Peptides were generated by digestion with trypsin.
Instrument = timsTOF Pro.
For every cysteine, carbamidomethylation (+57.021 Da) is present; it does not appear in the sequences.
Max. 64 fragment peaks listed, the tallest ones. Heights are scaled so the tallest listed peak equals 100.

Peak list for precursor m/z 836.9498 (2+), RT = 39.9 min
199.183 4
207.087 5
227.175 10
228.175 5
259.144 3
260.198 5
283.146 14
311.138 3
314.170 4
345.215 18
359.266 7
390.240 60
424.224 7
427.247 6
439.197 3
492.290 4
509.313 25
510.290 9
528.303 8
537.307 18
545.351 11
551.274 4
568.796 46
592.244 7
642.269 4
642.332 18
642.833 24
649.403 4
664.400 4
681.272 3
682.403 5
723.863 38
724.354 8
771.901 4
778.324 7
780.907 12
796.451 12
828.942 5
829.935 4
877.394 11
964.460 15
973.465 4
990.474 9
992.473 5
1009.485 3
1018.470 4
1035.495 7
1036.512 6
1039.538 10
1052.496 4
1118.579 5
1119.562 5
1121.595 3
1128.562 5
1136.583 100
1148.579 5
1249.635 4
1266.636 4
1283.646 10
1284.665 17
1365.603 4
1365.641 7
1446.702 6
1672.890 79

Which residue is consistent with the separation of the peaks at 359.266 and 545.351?
The two peaks differ by 186.085; this matches tryptophan (W), residue mass 186.079.

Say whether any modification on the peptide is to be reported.
None to report.

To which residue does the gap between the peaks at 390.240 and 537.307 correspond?
The peaks are 147.067 apart, matching phenylalanine (F) with residue mass 147.068.

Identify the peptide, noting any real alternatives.
LLYFPNENHWVLK
Probability: 99%

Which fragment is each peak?
a2 = 199.183, b2 = 227.175, y2 = 260.198, int YF-CO = 283.146, int YF = 311.138, y3 = 359.266, b3 = 390.240, int LYF = 424.224, a4 = 509.313, b4 = 537.307, y4 = 545.351, y9^2 = 568.796, int PNENH = 592.244, y10^2 = 642.332, y10^2 M+1 = 642.833, y5 = 682.403, y11^2 = 723.863, y12-NH3^2 = 771.901, int PNENHW = 778.324, y6 = 796.451, b8-H2O = 973.465, y8 = 1039.538, y9-H2O = 1118.579, y9-NH3 = 1119.562, b9 = 1128.562, y9 = 1136.583, y10-NH3 = 1266.636, y10 = 1283.646, y11 = 1446.702, precursor = 1672.890

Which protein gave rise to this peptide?
Acylamino-acid-releasing enzyme (CCNA_02065, A0A0H3C9P9), residues 662 to 674.

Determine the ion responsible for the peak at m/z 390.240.
m/z 390.240 represents b3, namely the first 3 residues (LLY), charge 1+.

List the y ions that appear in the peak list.
y2, y3, y4, y5, y6, y8, y9, y10 and y11.